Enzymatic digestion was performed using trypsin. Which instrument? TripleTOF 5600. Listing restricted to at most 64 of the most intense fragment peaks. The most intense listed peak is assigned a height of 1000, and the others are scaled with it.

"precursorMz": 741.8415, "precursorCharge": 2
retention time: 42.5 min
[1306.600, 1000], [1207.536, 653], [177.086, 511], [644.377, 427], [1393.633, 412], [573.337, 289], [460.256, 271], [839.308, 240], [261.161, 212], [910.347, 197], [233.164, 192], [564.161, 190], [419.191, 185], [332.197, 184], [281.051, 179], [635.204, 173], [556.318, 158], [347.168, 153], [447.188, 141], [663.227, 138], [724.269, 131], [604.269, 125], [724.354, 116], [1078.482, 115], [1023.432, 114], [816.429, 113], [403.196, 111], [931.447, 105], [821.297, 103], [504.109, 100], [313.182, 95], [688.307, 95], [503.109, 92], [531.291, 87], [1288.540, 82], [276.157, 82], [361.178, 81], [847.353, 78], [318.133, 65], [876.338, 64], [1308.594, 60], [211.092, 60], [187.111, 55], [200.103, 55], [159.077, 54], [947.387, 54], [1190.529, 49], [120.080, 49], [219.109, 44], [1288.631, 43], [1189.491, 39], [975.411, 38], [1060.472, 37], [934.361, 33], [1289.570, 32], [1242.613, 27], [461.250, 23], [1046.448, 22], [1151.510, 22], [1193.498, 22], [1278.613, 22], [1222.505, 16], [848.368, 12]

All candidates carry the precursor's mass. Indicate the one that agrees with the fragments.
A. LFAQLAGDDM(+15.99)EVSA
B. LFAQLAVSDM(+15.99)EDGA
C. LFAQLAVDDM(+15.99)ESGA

Candidate A. Count the b and y ions that match: 18 for A, 11 for B and 11 for C.

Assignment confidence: confident, 99%
Matched peaks:
  120.08 F immonium
  159.08 y2-H2O
  177.09 y2
  200.10 int. AQ
  233.16 a2
  261.16 b2
  276.16 y3
  332.20 b3
  460.26 b4
  556.32 b5-NH3
  573.34 b5
  644.38 b6
  816.43 b8
  821.30 y8-H2O
  839.31 y8
  910.35 y9
  931.45 b9
  1023.43 y10
  1060.47 b10-H2O
  1078.48 b10
  1151.51 y11
  1207.54 b11
  1222.51 y12
  1278.61 a12
  1289.57 b12-NH3
  1306.60 b12
  1393.63 b13